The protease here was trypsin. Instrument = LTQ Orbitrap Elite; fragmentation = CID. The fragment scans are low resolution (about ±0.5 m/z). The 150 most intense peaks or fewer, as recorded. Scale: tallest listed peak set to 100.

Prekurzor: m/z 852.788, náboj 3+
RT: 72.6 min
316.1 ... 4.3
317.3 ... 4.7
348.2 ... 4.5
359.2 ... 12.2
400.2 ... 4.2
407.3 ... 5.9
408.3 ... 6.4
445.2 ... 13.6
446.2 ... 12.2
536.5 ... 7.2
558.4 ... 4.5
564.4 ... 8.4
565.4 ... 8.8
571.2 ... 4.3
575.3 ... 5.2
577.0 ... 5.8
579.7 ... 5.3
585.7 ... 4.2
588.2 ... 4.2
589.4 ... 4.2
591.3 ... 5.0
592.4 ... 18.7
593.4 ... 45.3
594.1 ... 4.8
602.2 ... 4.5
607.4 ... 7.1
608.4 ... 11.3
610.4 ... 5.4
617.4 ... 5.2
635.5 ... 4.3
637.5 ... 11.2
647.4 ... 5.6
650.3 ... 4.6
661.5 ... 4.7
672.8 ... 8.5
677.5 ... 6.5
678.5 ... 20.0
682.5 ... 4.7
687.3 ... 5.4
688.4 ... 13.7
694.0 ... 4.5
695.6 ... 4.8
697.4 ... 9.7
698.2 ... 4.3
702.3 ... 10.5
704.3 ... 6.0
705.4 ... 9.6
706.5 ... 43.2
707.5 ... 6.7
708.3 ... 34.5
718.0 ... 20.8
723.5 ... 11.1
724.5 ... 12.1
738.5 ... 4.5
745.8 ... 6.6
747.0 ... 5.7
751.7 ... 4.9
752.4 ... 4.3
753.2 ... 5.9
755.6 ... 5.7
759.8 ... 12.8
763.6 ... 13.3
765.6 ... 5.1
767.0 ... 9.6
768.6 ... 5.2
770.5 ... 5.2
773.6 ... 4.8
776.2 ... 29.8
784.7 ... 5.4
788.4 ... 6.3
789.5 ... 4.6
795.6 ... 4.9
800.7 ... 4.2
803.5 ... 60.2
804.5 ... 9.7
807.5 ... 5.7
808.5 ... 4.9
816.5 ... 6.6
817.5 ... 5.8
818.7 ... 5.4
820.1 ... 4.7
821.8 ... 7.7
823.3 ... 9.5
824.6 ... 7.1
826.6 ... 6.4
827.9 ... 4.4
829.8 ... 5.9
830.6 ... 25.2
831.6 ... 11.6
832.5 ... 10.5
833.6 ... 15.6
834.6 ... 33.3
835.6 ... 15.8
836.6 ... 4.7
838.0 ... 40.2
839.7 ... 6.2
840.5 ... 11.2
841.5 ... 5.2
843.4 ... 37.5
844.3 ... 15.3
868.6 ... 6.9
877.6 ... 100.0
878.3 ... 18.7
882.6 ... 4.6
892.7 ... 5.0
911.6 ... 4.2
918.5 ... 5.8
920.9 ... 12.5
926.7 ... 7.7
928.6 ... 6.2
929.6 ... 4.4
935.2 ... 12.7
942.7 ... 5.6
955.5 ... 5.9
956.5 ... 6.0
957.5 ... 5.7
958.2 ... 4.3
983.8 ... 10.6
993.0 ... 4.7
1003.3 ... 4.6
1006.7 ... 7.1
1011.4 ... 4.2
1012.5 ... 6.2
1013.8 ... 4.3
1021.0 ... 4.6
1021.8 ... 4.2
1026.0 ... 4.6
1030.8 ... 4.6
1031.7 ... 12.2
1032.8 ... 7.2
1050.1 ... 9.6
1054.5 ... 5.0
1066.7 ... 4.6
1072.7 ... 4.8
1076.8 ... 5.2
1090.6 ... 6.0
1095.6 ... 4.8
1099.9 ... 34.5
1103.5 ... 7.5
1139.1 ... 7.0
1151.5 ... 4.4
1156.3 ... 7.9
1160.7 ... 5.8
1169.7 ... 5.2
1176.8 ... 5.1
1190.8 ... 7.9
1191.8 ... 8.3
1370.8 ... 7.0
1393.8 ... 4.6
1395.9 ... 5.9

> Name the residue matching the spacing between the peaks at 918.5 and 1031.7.
The gap is 113.2, which matches leucine or isoleucine (L/I), residue mass 113.1.

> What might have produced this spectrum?
YGVDRPDLRNPLELTELTDLAR
P(correct): 0.99

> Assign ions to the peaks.
877.6 -> y15++; 803.5 -> b7; 708.3 -> y18+++; 1099.9 -> b19++; 688.4 -> y6 or b6; 763.6 -> b13++; 935.2 -> b16++ or y16++; 1031.7 -> y9; 359.2 -> y3; 637.5 -> y11++; 983.8 -> y17++; 804.5 -> b7 iso1; 1191.8 -> b21++; 1032.8 -> y9 iso1; 1370.8 -> y12; 1160.7 -> y10; 918.5 -> y8; 575.3 -> y5; 591.3 -> b5; 1072.7 -> b9